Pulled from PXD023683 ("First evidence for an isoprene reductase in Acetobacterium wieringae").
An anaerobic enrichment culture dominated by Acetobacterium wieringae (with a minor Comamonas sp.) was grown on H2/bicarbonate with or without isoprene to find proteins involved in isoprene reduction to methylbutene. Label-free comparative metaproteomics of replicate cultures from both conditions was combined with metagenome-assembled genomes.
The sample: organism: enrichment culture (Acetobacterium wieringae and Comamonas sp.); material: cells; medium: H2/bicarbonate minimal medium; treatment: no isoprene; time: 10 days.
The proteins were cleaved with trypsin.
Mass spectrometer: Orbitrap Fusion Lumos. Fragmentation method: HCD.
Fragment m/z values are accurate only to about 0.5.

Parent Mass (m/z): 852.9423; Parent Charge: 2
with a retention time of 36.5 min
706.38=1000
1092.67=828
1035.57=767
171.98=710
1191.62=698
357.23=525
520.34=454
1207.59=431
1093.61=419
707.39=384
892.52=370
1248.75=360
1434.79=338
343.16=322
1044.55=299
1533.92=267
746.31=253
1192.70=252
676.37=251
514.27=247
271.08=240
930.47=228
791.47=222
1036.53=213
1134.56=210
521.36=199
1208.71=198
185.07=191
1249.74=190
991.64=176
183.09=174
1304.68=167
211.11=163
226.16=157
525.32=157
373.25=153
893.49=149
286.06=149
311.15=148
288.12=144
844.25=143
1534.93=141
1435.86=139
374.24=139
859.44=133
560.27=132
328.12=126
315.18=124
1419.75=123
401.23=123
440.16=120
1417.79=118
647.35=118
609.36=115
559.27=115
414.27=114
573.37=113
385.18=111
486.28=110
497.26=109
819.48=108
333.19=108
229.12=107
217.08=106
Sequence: LATDLGVSEIPFEGEK
How sure: confident
Also possible: -
Elemental formula: C76H121N17O27
Explained intensity: 36%
Bonds covered: 10 of 15
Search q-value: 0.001
Measured neutral mass: 1703.870 Da
Peptide ends: one end was not made by the enzyme
Matched peaks: y6 at 706.38 | y9 at 1035.57 | y11 at 1191.62 | y6 13C at 707.39 | y11 13C at 1192.70 | b5 at 514.27 | y8-H2O at 930.47 | y9 13C at 1036.53 | y10 at 1134.56 | b2 at 185.07 | y12 at 1304.68 | a4 at 373.25 | b3 at 286.06 | prec-H2O++ at 844.25 | y3-H2O at 315.18 | y13 at 1419.75 | b4 at 401.23 | y5 at 609.36 | a5 at 486.28 | y7 at 819.48 | y3 at 333.19